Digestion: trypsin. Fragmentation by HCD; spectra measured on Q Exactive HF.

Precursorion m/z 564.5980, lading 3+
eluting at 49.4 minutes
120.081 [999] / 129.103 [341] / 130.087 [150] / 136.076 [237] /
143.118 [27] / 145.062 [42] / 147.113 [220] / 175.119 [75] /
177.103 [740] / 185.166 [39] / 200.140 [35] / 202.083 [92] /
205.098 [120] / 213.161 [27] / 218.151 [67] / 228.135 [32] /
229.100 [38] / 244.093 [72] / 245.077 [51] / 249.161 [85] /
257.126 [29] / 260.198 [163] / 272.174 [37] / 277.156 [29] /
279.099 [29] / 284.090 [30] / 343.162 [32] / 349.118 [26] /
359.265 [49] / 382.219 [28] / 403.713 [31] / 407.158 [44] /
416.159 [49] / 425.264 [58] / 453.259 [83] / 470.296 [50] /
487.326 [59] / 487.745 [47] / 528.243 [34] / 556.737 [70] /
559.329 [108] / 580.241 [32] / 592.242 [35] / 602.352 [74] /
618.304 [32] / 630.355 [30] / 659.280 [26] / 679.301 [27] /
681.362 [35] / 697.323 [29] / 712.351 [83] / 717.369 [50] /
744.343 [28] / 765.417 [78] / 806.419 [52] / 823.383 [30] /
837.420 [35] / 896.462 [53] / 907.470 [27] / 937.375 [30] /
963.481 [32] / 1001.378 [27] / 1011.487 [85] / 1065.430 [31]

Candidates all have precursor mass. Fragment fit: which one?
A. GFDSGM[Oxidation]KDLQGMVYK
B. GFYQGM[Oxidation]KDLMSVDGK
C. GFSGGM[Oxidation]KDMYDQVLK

Candidate C. Matched b and y ions: 4 for A, 3 for B and 10 for C.

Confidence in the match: secure
Annotation: 147.11 y1, 260.20 y2, 359.27 y3, 487.33 y4, 602.35 y5, 765.42 y6, 896.46 y7, 1011.49 y8, 744.34 y13^2+, 205.10 b2, 129.10 y1-H2O, 130.09 y1-NH3, 470.30 y4-NH3, 712.35 y13-CH4SO^2+, 177.10 a2, 145.06 int(SG), 185.17 int(VL-CO), 200.14 int(QV-CO), 202.08 int(SGG), 213.16 int(VL), 228.14 int(QV), 244.09 int(DQ), 279.10 int(YD), 343.16 int(DQV), 349.12 int(SGGM[Oxidation]), 407.16 int(YDQ), 120.08 imm F, 136.08 imm Y